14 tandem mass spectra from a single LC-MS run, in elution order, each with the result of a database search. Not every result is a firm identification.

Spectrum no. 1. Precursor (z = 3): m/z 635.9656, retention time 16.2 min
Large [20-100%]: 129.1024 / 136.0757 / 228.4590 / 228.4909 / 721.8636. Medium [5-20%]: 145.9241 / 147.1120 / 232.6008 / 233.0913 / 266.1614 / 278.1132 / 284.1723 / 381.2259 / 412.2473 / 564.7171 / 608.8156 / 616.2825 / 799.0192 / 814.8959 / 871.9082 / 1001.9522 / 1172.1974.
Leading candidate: YNGEPEHIERNDAPHK
Est. probability: 90%
Lower-ranked matches: none in contention
Mods: none; Formula: C81H120N26O28; Bond coverage: 7 of 15
Fragment matches: immonium Y (136.0757) | y(12)^2 (721.8636) | y(1)-H2O (129.1024) | y(14)^2 (814.8959) | y(1) (147.1120) | b(2) (278.1132) | y(15)^2 (871.9082) | y(10)^2 (608.8156) | y(3) (381.2259) | y(2)-H2O (266.1614) | y(2) (284.1723)

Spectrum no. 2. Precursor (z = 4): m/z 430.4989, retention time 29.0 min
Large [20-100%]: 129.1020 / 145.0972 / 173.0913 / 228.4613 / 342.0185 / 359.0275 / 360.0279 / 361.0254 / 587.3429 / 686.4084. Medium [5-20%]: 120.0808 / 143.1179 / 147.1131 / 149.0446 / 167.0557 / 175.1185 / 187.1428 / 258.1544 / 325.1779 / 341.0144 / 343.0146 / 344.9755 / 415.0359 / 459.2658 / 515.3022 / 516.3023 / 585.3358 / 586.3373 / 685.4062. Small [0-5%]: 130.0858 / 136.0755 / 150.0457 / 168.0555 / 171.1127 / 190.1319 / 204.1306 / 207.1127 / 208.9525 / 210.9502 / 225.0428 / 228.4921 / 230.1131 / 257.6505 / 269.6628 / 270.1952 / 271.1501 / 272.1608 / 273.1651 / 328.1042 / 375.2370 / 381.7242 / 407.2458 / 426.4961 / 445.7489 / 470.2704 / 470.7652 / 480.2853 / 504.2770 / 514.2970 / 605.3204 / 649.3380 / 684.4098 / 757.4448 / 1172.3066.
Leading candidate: RLHNQLQELKGNIR
Est. probability: 90%
Lower-ranked matches: none in contention
Mods: none; Formula: C73H127N27O21; Bond coverage: 7 of 13
Fragment matches: b(5)^2 (325.1779) | y(4) (459.2658) | y(1) (175.1185) | b(7)^2 (445.7489) | b(3)^2 (204.1306) | y(8)-H2O^2 (470.2704) | b(2) (270.1952) | y(8)-NH3^2 (470.7652) | b(6)^2 (381.7242) | b(4)-NH3 (504.2770) | b(3) (407.2458)

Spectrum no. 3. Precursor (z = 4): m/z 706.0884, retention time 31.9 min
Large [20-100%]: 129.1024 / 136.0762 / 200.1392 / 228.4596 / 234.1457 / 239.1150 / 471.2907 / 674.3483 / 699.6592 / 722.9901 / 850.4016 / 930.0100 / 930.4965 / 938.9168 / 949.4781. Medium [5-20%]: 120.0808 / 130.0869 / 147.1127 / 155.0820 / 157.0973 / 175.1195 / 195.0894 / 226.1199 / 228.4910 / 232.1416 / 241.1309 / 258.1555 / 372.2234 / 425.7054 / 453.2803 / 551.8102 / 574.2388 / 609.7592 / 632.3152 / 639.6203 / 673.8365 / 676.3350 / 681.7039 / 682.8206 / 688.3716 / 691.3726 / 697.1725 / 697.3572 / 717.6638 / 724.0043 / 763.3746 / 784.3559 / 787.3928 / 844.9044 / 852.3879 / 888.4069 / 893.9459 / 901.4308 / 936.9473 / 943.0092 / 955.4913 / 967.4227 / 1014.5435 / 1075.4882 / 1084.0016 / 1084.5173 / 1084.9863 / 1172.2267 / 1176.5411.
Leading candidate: ATAKVPSPPDEHQEAENAVSSGNRDSK
Est. probability: 90%
Lower-ranked matches: none in contention
Mods: none; Formula: C115H185N37O46; Bond coverage: 10 of 26
Fragment matches: y(1)-H2O (129.1024) | y(8) (850.4016) | b(5) (471.2907) | y(20)^3 (722.9901) | y(2) (234.1457) | y(9) (949.4781) | y(7) (763.3746) | b(4) (372.2234) | b(5)-H2O (453.2803) | b(18)^2 (936.9473) | y(6) (676.3350) | y(6)^3 (226.1199) | y(8)^2 (425.7054) | b(2)-H2O (155.0820) | y(1)-NH3 (130.0869) | y(22)^3 (784.3559) | b(17)^2 (901.4308) | y(1) (147.1127) | y(20)^2 (1084.0016) | y(20)-NH3^2 (1075.4882)

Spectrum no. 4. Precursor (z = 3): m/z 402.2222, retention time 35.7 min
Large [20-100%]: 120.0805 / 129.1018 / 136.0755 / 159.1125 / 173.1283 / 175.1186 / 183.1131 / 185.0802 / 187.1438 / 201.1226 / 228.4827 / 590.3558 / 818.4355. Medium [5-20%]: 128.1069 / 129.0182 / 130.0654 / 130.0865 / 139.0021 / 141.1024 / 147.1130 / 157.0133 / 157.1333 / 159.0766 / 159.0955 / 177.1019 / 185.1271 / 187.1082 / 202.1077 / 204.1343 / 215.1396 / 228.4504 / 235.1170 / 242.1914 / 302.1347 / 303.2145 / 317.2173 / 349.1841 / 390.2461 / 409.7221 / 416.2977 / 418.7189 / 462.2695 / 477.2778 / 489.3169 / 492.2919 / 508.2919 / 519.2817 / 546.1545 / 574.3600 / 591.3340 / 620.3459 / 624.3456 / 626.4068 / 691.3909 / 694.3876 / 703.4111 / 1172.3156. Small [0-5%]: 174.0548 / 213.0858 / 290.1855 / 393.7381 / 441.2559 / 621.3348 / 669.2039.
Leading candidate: SISVDLAESKR
Est. probability: 99%
Lower-ranked matches: none in contention
Mods: none; Formula: C50H89N15O19; Bond coverage: 7 of 10
Fragment matches: a(2) (173.1283) | y(1) (175.1186) | y(7) (818.4355) | b(2) (201.1226) | b(2)-H2O (183.1131) | int(SVD) (302.1347) | y(6) (703.4111) | y(4) (519.2817) | y(3) (390.2461) | y(2) (303.2145) | y(7)^2 (409.7221)

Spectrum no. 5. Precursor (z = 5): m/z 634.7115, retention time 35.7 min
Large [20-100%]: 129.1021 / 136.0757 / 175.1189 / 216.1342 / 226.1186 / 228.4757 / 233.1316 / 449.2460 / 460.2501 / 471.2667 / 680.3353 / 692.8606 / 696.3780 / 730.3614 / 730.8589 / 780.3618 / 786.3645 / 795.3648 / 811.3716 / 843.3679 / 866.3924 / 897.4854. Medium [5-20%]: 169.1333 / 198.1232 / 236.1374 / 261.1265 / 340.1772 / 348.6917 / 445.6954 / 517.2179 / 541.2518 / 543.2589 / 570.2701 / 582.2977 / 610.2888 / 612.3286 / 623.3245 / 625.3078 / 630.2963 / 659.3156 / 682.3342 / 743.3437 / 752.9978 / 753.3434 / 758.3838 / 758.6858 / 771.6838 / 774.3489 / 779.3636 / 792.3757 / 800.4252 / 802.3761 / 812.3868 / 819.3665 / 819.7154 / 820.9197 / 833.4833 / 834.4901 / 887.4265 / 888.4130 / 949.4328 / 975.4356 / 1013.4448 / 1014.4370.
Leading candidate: EQAGRGPNQSHGIGTASWNHSTTVPQPQAR
Est. probability: 60%
Lower-ranked matches: none in contention
Fragment matches: y(4) (471.2667) | y(6) (696.3780) | y(1) (175.1189) | y(6)^2 (348.6917) | y(6)-NH3^2 (340.1772) | y(5)-NH3 (582.2977) | b(12)^2 (610.2888) | y(4)^2 (236.1374) | b(22)^3 (758.6858) | b(23)^3 (792.3757)
Probable co-eluting peptide: SKPGAAM[Oxidation]VEM[Oxidation]ADGYAVDR (3+), giving b(2) (216.1342) | y(4) (460.2501) | b(7) (659.3156) | y(6) (680.3353) | b(8) (758.3838) | y(7) (795.3648) | b(9) (887.4265)

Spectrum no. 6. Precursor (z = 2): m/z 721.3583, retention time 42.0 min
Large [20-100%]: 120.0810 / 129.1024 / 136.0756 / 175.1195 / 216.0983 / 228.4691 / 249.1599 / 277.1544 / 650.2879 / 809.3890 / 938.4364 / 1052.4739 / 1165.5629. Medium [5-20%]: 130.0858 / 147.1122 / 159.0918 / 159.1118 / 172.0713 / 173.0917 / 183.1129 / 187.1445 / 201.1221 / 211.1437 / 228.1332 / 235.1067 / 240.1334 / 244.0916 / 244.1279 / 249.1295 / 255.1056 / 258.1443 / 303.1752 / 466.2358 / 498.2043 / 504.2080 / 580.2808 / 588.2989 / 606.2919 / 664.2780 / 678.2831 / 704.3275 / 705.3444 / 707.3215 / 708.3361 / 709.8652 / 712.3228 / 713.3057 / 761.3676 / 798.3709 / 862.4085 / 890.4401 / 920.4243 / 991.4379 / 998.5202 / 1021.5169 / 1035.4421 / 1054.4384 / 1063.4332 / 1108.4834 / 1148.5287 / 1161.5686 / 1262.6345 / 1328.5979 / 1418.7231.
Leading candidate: IYLNETQNYQR
Est. probability: 99%
Lower-ranked matches: none in contention
Mods: none; Formula: C63H96N18O21; Bond coverage: 10 of 10
Fragment matches: immonium Y (136.0756) | a(2) (249.1599) | y(8) (1052.4739) | y(9) (1165.5629) | y(6) (809.3890) | b(2) (277.1544) | y(1) (175.1195) | y(7) (938.4364) | int(NE-CO) (216.0983) | y(5) (708.3361) | y(10) (1328.5979) | y(4) (580.2808) | int(LN) (228.1332) | y(8)-NH3 (1035.4421) | y(3) (466.2358) | y(9)-NH3 (1148.5287) | y(7)-H2O (920.4243) | int(NE) (244.0916) | y(2) (303.1752)

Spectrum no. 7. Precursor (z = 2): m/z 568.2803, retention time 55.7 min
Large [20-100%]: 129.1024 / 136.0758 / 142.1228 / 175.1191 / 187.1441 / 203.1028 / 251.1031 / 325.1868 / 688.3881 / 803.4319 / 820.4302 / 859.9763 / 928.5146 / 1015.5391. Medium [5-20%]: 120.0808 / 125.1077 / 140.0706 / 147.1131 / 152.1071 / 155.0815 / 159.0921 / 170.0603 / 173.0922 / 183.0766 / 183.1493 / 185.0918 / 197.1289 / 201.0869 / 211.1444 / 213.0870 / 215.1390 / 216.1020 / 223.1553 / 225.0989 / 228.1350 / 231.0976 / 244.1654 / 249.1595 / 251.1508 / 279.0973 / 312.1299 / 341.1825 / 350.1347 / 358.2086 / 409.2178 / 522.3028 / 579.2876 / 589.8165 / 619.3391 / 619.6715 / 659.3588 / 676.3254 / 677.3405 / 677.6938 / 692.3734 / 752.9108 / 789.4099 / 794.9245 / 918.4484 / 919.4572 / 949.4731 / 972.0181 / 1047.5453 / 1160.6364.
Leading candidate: WEQIFQER
Est. probability: 90%
Lower-ranked matches: none in contention
Mods: none; Formula: C52H74N14O15; Bond coverage: 5 of 7
Fragment matches: y(1) (175.1191) | y(6) (820.4302) | immonium W (159.0921) | y(7) (949.4731) | y(4) (579.2876) | immonium F (120.0808) | y(5) (692.3734)

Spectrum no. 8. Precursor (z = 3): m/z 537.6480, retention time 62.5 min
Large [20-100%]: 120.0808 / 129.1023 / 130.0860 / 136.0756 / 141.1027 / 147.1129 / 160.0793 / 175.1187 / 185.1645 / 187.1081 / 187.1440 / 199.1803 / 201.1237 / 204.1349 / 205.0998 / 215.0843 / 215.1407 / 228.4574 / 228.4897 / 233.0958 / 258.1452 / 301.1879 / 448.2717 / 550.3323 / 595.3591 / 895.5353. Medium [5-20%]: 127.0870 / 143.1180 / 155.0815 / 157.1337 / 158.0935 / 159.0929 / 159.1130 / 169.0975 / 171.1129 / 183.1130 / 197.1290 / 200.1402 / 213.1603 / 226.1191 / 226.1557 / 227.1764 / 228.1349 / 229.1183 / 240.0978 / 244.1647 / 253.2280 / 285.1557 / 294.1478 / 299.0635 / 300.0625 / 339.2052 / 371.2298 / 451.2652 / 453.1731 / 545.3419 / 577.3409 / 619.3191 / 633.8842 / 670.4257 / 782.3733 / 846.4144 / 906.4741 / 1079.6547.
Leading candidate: MTISVALPQLKQPGK
Est. probability: 99%
Lower-ranked matches: none in contention
Mods: none; Formula: C72H127N19O20S; Bond coverage: 7 of 14
Fragment matches: y(1)-H2O (129.1023) | y(8) (895.5353) | y(8)^2 (448.2717) | int(SVA) (258.1452) | y(1) (147.1129) | a(2) (205.0998) | int(PQLKQ) (595.3591) | b(2) (233.0958) | y(2)-NH3 (187.1081) | y(3) (301.1879) | y(1)-NH3 (130.0860) | b(2)-H2O (215.0843) | y(2) (204.1349) | int(ISVA) (371.2298) | int(LPQ) (339.2052) | y(10) (1079.6547) | y(6) (670.4257)

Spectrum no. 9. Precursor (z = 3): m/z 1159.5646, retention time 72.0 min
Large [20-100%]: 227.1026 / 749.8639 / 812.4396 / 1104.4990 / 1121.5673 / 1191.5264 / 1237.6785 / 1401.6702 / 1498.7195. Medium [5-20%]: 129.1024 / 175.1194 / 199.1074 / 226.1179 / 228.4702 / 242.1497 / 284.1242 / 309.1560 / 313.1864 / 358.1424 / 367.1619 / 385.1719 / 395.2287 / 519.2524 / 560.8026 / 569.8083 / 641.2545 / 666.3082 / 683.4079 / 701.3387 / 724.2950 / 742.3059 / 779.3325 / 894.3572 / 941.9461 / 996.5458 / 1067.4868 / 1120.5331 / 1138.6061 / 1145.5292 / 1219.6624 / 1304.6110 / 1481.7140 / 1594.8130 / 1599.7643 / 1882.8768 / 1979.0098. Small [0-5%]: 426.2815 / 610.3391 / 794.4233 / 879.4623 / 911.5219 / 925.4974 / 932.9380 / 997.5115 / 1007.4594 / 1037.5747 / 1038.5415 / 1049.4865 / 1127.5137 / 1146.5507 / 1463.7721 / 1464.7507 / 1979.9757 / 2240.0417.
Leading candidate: LQALKEEPQTVPEMPGETPPLSPIDMESQER
Est. probability: 99%
Lower-ranked matches: none in contention
Mods: none; Formula: C149H242N38O53S2; Bond coverage: 20 of 30
Fragment matches: y(13)^2 (749.8639) | y(13) (1498.7195) | b(11) (1237.6785) | y(9) (1104.4990) | b(7) (812.4396) | y(12) (1401.6702) | int(EP) (227.1026) | y(10) (1191.5264) | b(10)-NH3 (1121.5673) | y(17) (1882.8768) | y(17)^2 (941.9461) | y(6) (779.3325) | int(PEM) (358.1424) | int(PGET) (385.1719) | b(2) (242.1497) | b(10)-H2O^2 (560.8026) | b(11)-H2O (1219.6624) | y(14) (1599.7643) | int(PGE) (284.1242) | b(3) (313.1864) | b(14) (1594.8130) | y(4) (519.2524) | int(PPLS) (395.2287) | y(12)^2 (701.3387) | b(10) (1138.6061) | y(1) (175.1194) | b(6) (683.4079) | y(7) (894.3572) | y(13)-NH3 (1481.7140) | int(TP) (199.1074) | b(10)^2 (569.8083) | y(11) (1304.6110) | int(PQ) (226.1179) | y(17)-H2O^2 (932.9380) | b(11)-H2O^2 (610.3391) | y(20) (2240.0417) | y(8) (1007.4594) | b(13) (1463.7721) | b(9) (1037.5747)

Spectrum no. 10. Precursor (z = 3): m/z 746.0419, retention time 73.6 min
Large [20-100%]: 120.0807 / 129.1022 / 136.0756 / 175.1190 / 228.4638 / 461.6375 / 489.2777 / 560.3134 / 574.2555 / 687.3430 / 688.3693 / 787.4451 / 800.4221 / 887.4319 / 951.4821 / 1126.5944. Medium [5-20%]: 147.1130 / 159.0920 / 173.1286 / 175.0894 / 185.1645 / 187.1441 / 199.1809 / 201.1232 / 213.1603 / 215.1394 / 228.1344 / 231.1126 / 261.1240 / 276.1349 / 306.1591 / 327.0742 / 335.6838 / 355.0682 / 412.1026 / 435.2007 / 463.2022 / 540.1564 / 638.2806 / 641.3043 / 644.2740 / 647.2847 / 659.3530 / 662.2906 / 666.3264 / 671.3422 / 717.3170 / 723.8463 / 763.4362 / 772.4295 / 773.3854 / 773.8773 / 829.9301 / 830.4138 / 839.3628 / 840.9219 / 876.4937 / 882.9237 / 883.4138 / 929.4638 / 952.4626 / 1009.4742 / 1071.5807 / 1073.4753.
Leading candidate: RSDSQIIENDSDLFVDLAAK
Est. probability: 90%
Lower-ranked matches: none in contention
Mods: none; Formula: C95H154N26O36; Bond coverage: 6 of 19
Fragment matches: immonium F (120.0807) | y(1)-H2O (129.1022) | b(6) (687.3430) | b(5) (574.2555) | y(16)-NH3^2 (887.4319) | b(7) (800.4221) | y(7) (763.4362) | y(1) (147.1130) | y(2)-NH3 (201.1232) | b(8) (929.4638) | a(7) (772.4295)

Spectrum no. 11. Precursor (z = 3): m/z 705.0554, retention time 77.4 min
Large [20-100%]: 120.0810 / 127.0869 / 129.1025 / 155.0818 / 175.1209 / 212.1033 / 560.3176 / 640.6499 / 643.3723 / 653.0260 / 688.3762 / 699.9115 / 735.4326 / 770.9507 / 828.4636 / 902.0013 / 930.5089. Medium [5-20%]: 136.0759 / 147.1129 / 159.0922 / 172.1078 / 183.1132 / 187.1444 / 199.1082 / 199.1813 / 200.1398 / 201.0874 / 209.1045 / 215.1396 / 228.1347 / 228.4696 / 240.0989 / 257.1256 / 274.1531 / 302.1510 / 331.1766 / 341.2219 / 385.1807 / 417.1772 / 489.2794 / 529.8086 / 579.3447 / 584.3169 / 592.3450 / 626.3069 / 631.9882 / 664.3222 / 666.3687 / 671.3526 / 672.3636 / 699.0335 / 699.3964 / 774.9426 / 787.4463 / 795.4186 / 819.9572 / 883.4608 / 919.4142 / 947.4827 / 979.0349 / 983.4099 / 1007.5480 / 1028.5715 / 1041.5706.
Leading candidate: VGPGFDAALQVSAAIGTNLRR
Est. probability: 99%
Lower-ranked matches: none in contention
Mods: none; Formula: C92H153N29O28; Bond coverage: 12 of 20
Fragment matches: y(18)^2 (930.5089) | y(16)^2 (828.4636) | y(15)^2 (770.9507) | y(14)^2 (735.4326) | immonium F (120.0810) | y(17)^2 (902.0013) | y(13)^2 (699.9115) | y(19)^3 (653.0260) | int(GP) (155.0818) | y(1) (175.1209) | y(12)^2 (643.3723) | a(2) (129.1025) | int(GP-CO) (127.0869) | int(GPG) (212.1033) | int(PGFD) (417.1772) | y(20)^2 (1007.5480) | int(QV-CO) (200.1398) | y(19)^2 (979.0349) | int(QV) (228.1347) | y(6)-NH3 (699.3964) | int(PGF) (302.1510) | y(10)^2 (529.8086) | y(11)^2 (579.3447) | int(LQV) (341.2219) | y(16)-NH3^2 (819.9572)

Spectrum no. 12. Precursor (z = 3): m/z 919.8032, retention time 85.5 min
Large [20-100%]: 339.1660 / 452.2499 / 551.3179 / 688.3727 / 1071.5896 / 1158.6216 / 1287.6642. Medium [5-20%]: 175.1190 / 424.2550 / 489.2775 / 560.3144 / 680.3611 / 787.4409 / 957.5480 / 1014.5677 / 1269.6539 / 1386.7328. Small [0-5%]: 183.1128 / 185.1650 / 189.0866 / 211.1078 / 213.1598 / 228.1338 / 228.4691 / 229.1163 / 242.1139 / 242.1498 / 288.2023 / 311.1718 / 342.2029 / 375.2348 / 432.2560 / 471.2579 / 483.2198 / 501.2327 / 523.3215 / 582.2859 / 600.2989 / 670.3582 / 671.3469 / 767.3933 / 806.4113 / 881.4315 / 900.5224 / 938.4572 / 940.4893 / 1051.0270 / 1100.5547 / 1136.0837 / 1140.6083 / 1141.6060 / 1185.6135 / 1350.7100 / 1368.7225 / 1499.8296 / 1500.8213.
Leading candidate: TSAQVAVFHLQEIAEDELARDWTK
Est. probability: 60%
Lower-ranked matches: none in contention
Fragment matches: y(19)^2 (1136.0837) | y(17)^2 (1051.0270) | y(20)^2 (1185.6135) | y(18)^2 (1100.5547) | b(2) (189.0866) | b(3)-H2O (242.1139)

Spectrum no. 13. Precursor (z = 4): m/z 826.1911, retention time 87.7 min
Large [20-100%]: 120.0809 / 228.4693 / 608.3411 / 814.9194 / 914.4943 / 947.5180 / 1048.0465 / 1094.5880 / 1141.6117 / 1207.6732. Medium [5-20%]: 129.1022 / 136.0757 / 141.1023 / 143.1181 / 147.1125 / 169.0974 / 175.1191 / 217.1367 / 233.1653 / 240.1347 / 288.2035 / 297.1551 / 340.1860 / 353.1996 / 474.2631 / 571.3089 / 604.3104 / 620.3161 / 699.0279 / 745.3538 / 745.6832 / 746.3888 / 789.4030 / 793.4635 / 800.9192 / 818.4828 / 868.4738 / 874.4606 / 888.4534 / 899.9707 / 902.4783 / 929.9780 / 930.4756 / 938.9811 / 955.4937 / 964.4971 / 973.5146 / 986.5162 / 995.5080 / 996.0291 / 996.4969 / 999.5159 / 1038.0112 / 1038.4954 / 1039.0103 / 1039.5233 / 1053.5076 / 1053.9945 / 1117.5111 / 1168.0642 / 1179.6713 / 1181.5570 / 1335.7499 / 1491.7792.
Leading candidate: KGPEPVPLEFIPAQGLLGRPGELCAQHFTLS
Est. probability: 90%
Lower-ranked matches: none in contention
Mods: none; Formula: C151H237N39O42S; Bond coverage: 11 of 30
Fragment matches: immonium F (120.0809) | b(10) (1094.5880) | b(9) (947.5180) | y(20)^2 (1048.0465) | b(11) (1207.6732) | y(15)^2 (814.9194) | b(6) (608.3411) | b(2)-NH3 (169.0974) | y(20)-NH3^2 (1039.5233) | b(28)^2 (1491.7792) | int(PAQ) (297.1551) | y(17)^2 (899.9707) | int(PLE) (340.1860) | b(9)^2 (474.2631) | b(8) (818.4828) | y(19)^2 (999.5159) | a(11) (1179.6713) | y(20)^3 (699.0279) | y(5) (604.3104) | y(18)-NH3^2 (955.4937) | b(7)^2 (353.1996)

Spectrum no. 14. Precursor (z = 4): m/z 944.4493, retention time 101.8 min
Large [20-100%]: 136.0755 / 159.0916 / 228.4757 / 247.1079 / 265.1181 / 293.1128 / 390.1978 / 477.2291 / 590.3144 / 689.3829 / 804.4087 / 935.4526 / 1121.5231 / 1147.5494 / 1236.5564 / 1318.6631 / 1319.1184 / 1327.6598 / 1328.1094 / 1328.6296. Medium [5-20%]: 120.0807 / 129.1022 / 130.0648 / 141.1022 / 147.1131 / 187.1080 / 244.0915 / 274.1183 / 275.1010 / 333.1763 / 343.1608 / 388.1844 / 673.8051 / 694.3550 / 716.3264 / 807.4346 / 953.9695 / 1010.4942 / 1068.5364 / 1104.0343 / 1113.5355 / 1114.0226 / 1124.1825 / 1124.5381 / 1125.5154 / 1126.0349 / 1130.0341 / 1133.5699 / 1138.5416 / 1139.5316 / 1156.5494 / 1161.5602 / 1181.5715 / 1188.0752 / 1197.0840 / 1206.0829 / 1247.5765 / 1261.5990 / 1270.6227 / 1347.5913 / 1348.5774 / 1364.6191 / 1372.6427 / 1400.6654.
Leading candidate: EYLDNVQLGHILEREGGWDSVQDWMDVLSGGEK
Est. probability: 90%
Lower-ranked matches: none in contention
Mods: none; Formula: C165H248N44O56S; Bond coverage: 13 of 32
Fragment matches: immonium W (159.0916) | y(8) (804.4087) | y(9) (935.4526) | a(2) (265.1181) | y(5) (477.2291) | y(6) (590.3144) | y(11) (1236.5564) | y(10) (1121.5231) | y(7) (689.3829) | b(23)-NH3^2 (1319.1184) | b(20)-H2O^2 (1147.5494) | b(2) (293.1128) | y(4) (390.1978) | immonium Y (136.0755) | b(19)-H2O^2 (1104.0343) | y(12) (1364.6191) | b(6)-H2O (716.3264) | b(21)-H2O^2 (1197.0840) | int(LDN) (343.1608) | int(QD) (244.0915) | y(12)-NH3 (1347.5913) | b(20)^2 (1156.5494) | y(1)-H2O (129.1022) | b(21)^2 (1206.0829) | b(2)-H2O (275.1010) | y(12)-H2O^2 (673.8051) | y(31)^3 (1161.5602) | b(3)-H2O (388.1844) | int(SV) (187.1080) | y(1) (147.1131) | b(22)-NH3^2 (1261.5990) | y(3) (333.1763) | b(17)-NH3^2 (953.9695)

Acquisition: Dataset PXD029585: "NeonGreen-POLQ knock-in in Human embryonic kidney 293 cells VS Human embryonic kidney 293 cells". organism=Homo sapiens. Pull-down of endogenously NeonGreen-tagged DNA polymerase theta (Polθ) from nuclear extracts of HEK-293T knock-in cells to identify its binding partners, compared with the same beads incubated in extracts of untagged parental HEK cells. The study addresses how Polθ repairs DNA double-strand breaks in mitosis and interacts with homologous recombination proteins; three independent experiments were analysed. Sample details: strain: HEK-293T; material: nuclear extract; extract: mNeonGreen-Trap immunoprecipitation. Proteolytic enzyme: trypsin. Spectra from Orbitrap Exploris 480, fragmentation method HCD.